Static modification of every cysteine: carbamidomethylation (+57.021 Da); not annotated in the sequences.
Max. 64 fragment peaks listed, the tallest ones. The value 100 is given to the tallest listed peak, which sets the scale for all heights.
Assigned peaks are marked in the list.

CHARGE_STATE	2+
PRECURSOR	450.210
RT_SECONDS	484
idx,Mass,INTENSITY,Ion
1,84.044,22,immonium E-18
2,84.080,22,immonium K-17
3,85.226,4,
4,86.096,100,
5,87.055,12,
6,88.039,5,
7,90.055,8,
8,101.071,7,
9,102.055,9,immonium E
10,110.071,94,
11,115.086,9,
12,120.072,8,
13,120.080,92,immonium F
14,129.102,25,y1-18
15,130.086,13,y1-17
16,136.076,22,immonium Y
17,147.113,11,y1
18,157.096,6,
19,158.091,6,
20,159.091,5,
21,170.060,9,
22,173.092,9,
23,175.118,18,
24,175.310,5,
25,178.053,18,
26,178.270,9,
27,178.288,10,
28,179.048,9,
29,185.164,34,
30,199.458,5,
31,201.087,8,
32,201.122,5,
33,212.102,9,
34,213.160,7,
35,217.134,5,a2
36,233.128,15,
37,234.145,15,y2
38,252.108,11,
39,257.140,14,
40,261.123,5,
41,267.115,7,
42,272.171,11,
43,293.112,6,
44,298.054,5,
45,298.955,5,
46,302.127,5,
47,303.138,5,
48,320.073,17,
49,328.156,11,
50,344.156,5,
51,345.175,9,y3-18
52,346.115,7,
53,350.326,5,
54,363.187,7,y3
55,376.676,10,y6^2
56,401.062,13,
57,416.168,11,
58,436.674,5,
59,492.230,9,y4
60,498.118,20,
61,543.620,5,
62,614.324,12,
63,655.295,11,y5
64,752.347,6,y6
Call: FPYEESK
Confidence in the match: 0.95
Bond coverage: 6 of 6
Source protein: Hepatoma-derived growth factor (HDGF, P51858)
Specificity: one end was not made by the enzyme
Order taken from the database: none

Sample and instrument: Material from Homo sapiens was analysed. Conditioned media from leader and follower cultures; label-free LC-MS/MS proteomics on Orbitrap Fusion Lumos, searched against human UniProtKB/Swiss-Prot. Conditions of this sample: material: conditioned medium; strain: follower subpopulation. Proteolysis: trypsin. Note that the data were acquired on Thermo Orbitrap Fusion Lumos Tribrid with HCD fragmentation.